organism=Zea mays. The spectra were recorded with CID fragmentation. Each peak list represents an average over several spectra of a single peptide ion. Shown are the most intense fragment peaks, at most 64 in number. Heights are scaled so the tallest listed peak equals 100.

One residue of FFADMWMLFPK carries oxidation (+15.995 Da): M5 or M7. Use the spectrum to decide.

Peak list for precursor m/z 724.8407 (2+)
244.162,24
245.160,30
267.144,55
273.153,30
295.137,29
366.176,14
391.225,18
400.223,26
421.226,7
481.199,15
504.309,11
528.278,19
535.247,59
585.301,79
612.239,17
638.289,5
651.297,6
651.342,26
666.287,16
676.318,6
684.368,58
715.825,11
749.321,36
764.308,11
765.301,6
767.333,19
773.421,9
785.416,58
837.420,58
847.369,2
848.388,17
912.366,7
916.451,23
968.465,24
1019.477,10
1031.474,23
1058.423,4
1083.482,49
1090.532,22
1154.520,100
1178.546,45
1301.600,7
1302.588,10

M7 accounts for b5 at 612.239, y5 at 651.342 and y6 at 837.420, which M5 cannot do. site: M7 | peptide: FFADMWM[Oxidation]LFPK.

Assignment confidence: near certain
Peaks accounted for:
| m/z | ion |
|---|---|
| 244.162 | y2 |
| 267.144 | a2 |
| 295.137 | b2 |
| 366.176 | b3 |
| 391.225 | y3 |
| 481.199 | b4 |
| 504.309 | y4 |
| 612.239 | b5 |
| 651.297 | y10++ |
| 651.342 | y5 |
| 715.825 | parent-H2O++ |
| 773.421 | y6-CH4SO |
| 837.420 | y6 |
| 968.465 | y7 |
| 1019.477 | y8-CH4SO |
| 1058.423 | b8 |
| 1083.482 | y8 |
| 1090.532 | y9-CH4SO |
| 1154.520 | y9 |
| 1301.600 | y10 |
| 1302.588 | y10 13C |